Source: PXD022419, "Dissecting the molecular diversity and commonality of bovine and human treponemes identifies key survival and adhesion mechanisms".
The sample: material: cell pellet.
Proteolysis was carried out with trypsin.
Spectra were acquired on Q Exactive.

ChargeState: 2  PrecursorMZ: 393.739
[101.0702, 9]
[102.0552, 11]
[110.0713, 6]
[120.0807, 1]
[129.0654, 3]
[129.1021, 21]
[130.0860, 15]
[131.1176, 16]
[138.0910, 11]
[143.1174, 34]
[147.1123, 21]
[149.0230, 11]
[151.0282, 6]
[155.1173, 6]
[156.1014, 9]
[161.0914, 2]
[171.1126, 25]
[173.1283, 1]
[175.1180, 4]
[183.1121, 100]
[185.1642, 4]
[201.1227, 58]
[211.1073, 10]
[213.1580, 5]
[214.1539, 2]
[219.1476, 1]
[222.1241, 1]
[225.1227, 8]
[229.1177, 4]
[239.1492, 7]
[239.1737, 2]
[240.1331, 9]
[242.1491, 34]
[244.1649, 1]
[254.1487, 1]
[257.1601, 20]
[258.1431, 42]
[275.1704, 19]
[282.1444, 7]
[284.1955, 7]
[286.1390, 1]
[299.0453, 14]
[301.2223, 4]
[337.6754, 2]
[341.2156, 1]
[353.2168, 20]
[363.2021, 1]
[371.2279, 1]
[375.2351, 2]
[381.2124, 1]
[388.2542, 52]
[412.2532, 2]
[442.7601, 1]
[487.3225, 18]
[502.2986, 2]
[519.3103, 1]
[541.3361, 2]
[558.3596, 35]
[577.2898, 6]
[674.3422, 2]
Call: EVAVLQK
ID confidence: 99%
PTMs: none
Monoisotopic mass: 785.4647 Da
Intensity explained: 64%
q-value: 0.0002
From protein: Small ribosomal subunit protein uS2 (rpsB, A0AA87TEF1)
Measured neutral mass: 785.463 Da
Order taken from the database: E1-V2
Fragment matches: a2 (201.12) | y3 (388.25) | y2-NH3 (258.14) | y5 (558.36) | internal VA-CO (143.12) | internal LQ (242.15) | internal VA (171.11) | y1 (147.11) | y1-H2O (129.10) | y2-H2O (257.16) | y2 (275.17) | y4 (487.32) | y1-NH3 (130.09) | a1 (102.06) | b2-H2O (211.11) | imm Q (101.07) | internal AVL (284.20) | b3-H2O (282.14) | internal VL (213.16) | internal VL-CO (185.16) | b2 (229.12) | internal LQ-CO (214.15) | y5-NH3 (541.34) | internal AVLQ (412.25) | b4-H2O (381.21) | internal VLQ (341.22) | y4++ (244.16) | y3-NH3 (371.23)